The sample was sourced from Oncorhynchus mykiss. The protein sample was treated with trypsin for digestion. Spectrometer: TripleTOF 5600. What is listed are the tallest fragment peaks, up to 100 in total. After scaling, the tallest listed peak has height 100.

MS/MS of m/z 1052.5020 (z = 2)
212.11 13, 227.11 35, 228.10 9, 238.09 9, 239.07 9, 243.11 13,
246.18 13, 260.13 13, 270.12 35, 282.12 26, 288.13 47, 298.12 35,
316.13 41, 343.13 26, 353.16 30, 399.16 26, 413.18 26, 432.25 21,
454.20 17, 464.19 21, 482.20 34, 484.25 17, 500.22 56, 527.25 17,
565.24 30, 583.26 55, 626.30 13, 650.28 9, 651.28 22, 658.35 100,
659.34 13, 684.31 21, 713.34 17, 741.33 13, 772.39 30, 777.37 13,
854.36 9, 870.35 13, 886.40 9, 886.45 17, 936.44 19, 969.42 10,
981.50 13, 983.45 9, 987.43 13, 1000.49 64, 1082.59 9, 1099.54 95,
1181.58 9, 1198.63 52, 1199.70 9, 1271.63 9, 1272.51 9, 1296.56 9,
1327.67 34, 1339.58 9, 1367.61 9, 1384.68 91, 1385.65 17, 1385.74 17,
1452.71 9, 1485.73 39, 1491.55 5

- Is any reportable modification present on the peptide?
  Nope.

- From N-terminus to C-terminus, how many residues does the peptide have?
  The peptide is 18 residues long.

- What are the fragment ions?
  y2 246.18 | a2 288.13 | b2-H2O 298.12 | b2 316.13 | NNN internal 343.13 | b3-H2O 399.16 | PEW internal 413.18 | y3 432.25 | b4-H2O 500.22 | y5 658.35 | y6 772.39 | y7 886.45 | y8-NH3 983.45 | b9-H2O 987.43 | y8 1000.49 | y9 1099.54 | y10-NH3 1181.58 | y10 1198.63 | y11 1327.67 | y12 1384.68 | y13 1485.73

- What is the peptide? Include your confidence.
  {"EWTTTTGEVVNNNPEWVK": "99%"}

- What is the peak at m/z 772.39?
  Peak at m/z 772.39, assigned y6: the last 6 residues (NPEWVK), charge 1+.

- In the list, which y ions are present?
  y2, y3, y5, y6, y7, y8, y9, y10, y11, y12 and y13.